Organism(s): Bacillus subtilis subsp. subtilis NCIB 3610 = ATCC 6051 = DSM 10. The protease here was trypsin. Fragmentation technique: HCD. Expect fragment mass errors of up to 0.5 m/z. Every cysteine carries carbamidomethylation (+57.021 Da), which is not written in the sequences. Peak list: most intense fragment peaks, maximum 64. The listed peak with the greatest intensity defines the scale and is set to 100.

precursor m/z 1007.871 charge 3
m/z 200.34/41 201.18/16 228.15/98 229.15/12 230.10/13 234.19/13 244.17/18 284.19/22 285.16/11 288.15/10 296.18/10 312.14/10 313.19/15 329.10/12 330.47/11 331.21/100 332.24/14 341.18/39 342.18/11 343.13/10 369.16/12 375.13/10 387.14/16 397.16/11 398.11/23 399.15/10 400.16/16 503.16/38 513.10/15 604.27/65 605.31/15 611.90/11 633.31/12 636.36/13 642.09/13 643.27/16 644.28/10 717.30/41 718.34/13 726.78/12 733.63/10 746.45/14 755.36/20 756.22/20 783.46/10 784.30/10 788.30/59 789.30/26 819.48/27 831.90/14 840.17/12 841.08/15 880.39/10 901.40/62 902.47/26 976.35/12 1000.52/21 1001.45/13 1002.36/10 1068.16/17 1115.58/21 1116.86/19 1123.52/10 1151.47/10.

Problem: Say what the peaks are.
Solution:
y_2: 234.19
y_3: 331.21
y_5: 503.16
y_6: 604.27
y_7: 717.30
y_8: 788.30
y_9: 901.40
y_10: 1000.52
y_11: 1115.58
b_2: 228.15
b_3: 341.18
b_4: 398.11
b_10: 1123.52
b_14^2: 755.36
b_14-18^2: 746.45
a_3 or y_3-18: 313.19
y_6+i: 605.31
y_7+i: 718.34
y_8+i: 789.30
y_9+i: 902.47
y_10+i: 1001.45

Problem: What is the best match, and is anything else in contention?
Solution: NIIGLQSHLM[Oxidation]GLDTLGLNDVLAITGDPSK
ID confidence: firm

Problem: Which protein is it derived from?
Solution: Bifunctional homocysteine S-methyltransferase/5,10-methylenetetrahydrofolate reductase (yitJ, O06745), residues 389 to 417.

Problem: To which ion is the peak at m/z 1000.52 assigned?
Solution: m/z 1000.52 is labelled y_10, which refers to the last 10 residues (VLAITGDPSK), charge 1+.